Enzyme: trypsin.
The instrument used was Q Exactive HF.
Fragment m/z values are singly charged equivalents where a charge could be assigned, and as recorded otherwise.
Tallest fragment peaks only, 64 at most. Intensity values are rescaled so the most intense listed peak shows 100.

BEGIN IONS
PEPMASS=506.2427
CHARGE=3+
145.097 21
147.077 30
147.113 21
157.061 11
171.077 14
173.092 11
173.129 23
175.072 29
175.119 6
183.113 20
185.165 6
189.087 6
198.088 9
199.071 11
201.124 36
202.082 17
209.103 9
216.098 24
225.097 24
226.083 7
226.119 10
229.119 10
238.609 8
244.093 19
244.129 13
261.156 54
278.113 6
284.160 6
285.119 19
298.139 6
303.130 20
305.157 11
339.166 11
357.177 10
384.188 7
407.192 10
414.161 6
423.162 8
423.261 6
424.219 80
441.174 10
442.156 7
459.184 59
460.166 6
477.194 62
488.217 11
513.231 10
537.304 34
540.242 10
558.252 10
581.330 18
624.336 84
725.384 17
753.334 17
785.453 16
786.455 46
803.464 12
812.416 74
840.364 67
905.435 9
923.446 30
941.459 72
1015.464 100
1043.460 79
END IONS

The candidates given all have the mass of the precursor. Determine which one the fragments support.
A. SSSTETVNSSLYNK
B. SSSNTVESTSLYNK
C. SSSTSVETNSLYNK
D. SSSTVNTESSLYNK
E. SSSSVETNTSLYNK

The answer is SSSNTVESTSLYNK, option B.

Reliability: 99%
Annotation: 147.077 a2, 147.113 y1, 157.061 b2-H2O, 171.077 int. ST-H2O, 173.129 int. TV-CO, 175.072 b2, 183.113 int. TV-H2O, 189.087 int. ST, 198.088 int. NT-H2O, 201.124 int. TV, 202.082 int. SN, 216.098 int. NT, 229.119 int. VE, 244.093 b3-H2O, 244.129 y2-NH3, 261.156 y2, 278.113 int. YN, 285.119 int. SNT-H2O, 303.130 int. SNT, 407.192 y3-NH3, 424.219 y3, 459.184 b5-H2O, 460.166 b5-NH3, 477.194 b5, 537.304 y4, 558.252 b6-H2O, 624.336 y5, 725.384 y6, 812.416 y7, 923.446 y8-H2O, 941.459 y8